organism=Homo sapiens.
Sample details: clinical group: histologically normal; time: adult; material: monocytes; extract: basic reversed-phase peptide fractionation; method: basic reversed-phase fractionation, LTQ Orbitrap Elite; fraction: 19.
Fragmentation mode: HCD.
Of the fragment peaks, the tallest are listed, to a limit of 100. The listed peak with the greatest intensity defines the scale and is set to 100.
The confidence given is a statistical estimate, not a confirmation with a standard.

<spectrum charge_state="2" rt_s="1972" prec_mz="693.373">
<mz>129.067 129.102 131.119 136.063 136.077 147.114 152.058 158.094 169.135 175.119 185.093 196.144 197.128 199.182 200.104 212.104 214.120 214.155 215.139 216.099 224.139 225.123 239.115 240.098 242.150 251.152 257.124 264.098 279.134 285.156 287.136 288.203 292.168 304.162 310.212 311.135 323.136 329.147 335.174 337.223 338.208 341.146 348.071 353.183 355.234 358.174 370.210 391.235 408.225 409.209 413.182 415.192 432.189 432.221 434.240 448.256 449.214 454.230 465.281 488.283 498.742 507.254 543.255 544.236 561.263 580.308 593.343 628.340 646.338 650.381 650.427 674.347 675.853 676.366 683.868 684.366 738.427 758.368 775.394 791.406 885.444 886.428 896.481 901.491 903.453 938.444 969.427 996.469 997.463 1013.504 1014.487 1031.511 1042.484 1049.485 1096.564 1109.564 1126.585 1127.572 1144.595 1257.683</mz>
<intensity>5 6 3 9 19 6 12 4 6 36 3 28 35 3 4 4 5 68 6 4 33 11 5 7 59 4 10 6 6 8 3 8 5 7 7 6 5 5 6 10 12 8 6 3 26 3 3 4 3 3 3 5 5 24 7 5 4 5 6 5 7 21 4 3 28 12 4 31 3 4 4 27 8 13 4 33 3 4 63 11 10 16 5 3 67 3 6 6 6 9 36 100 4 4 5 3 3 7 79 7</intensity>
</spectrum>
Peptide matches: {"QLIQQTLEQER": "high"}
Calculated mass: 1384.7310 Da; Explained intensity: 69%; Bonds covered: 10 of 10; Residues the ladder does not order: none
Interpreted peaks: 158.094 [y1-NH3]; 175.119 [y1]; 197.128 [internal-TL-H2O]; 214.155 [a2]; 215.139 [internal-TL]; 224.139 [b2-H2O]; 225.123 [b2-NH3]; 242.150 [b2]; 257.124 [internal-QQ]; 287.136 [y2-NH3]; 304.162 [y2]; 337.223 [b3-H2O]; 338.208 [b3-NH3]; 355.234 [b3]; 358.174 [internal-QQT]; 370.210 [internal-IQQ]; 415.192 [y3-NH3]; 432.221 [y3]; 465.281 [b4-H2O]; 507.254 [y8-H2O++]; 543.255 [y4-H2O]; 544.236 [y4-NH3]; 561.263 [y4]; 593.343 [b5-H2O]; 674.347 [y5]; 684.366 [prec-H2O++]; 758.368 [y6-NH3]; 775.394 [y6]; 885.444 [y7-H2O]; 886.428 [y7-NH3]; 903.453 [y7]; 1013.504 [y8-H2O]; 1014.487 [y8-NH3]; 1031.511 [y8]; 1126.585 [y9-H2O]; 1127.572 [y9-NH3]; 1144.595 [y9]; 1257.683 [y10]